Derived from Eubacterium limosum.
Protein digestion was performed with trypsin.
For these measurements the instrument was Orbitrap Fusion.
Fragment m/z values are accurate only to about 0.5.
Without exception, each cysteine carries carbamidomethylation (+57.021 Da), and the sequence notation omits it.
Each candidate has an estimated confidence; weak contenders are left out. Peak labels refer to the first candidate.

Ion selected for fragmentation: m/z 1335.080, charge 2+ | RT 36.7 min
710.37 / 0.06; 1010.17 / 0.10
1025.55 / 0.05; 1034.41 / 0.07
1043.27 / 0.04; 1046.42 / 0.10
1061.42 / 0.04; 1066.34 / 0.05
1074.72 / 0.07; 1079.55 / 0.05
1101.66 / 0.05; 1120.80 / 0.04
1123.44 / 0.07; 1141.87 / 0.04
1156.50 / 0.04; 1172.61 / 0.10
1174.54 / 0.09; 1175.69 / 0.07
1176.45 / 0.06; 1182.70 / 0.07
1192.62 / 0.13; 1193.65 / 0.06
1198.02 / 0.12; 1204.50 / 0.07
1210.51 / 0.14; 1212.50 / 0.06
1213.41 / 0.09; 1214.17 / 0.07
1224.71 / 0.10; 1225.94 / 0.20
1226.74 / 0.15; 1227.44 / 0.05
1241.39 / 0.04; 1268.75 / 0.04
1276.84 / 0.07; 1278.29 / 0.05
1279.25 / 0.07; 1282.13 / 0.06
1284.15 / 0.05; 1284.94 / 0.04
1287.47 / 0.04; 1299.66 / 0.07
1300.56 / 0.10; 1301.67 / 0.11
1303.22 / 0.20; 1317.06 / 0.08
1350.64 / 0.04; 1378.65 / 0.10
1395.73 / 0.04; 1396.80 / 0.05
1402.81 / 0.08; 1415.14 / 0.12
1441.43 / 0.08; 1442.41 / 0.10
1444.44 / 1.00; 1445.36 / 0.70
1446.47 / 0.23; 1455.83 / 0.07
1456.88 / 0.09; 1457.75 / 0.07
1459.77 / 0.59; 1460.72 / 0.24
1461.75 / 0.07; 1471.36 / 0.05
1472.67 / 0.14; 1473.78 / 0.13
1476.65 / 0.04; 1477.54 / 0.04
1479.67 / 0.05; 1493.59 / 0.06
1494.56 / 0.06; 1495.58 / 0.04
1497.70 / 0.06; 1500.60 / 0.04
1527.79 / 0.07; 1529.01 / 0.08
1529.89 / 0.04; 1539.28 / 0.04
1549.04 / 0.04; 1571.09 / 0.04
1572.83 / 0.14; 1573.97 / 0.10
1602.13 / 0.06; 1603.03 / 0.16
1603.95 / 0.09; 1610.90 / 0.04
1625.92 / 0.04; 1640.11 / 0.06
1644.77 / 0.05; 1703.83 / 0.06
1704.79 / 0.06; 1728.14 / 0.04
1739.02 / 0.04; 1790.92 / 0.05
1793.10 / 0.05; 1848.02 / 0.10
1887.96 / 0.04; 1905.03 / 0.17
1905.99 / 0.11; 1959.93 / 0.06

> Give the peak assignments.
710.37 y6 | 1025.55 y9 | 1172.61 y10 | 1301.67 y11 | 1402.81 y12 | 1459.77 y13 | 1572.83 y14 | 1703.83 y15 | 1790.92 y16 | 1848.02 y17 | 1905.03 y18 | 1210.51 b12 | 1497.70 b15 | 1644.77 b16 | 1959.93 b19 | 1887.96 y18-NH3 | 1079.55 b11-H2O | 1192.62 b12-H2O | 1350.64 b14-H2O | 1479.67 b15-H2O | 1193.65 b12-H2O+i | 1460.72 y13+i | 1573.97 y14+i | 1704.79 y15+i | 1905.99 y18+i

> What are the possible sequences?
TSMSDGWGGSMIGTEFSDIM(+15.99)YGVPK, probability 0.99

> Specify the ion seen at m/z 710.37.
m/z 710.37 is y6: the last 6 residues (MYGVPK), charge 1+.